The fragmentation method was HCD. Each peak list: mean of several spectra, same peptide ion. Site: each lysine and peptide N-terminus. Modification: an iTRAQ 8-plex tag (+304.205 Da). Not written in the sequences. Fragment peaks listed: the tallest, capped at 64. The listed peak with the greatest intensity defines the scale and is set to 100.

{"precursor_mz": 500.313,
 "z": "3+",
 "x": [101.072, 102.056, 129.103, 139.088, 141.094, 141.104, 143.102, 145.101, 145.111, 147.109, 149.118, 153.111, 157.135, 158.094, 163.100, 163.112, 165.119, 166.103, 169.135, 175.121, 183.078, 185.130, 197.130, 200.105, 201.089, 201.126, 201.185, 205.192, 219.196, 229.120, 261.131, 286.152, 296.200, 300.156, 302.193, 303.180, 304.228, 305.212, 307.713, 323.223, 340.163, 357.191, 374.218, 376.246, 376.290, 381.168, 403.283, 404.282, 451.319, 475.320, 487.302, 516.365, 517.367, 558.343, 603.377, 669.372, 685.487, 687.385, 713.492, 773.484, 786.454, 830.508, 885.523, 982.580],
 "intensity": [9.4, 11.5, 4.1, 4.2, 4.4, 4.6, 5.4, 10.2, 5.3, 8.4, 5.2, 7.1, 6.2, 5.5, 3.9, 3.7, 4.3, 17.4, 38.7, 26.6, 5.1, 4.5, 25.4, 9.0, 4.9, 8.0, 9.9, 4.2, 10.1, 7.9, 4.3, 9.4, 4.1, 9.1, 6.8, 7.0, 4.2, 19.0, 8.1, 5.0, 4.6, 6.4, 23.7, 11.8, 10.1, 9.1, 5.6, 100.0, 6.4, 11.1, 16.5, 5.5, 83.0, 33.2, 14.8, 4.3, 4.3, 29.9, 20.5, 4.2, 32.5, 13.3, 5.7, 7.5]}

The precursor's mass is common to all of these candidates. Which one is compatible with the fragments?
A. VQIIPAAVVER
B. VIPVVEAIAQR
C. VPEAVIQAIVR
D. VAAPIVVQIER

B. b and y ions with a match: 2 for A, 12 for B, 2 for C and 3 for D.

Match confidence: confident, 99%
Ions assigned:
  404.28 b1
  517.37 b2
  169.14 PV-CO internal
  558.34 y5
  786.45 y7
  687.39 y6
  175.12 y1
  197.13 PV internal
  374.22 y3
  713.49 b4
  305.21 cleaved tag
  487.30 y4
  102.06 immonium E
  376.29 a1
  101.07 immonium Q
  286.15 y2-NH3
  300.16 VEA internal
  200.11 AQ internal
  201.13 VE-CO internal
  229.12 VE internal
  982.58 y9
  303.18 y2
  357.19 y3-NH3
  157.14 AI-CO internal
  885.52 y8
  158.09 y1-NH3
  183.08 EA-H2O internal
  201.09 EA internal
  185.13 AI internal
  669.37 y6-H2O
  296.20 PVV internal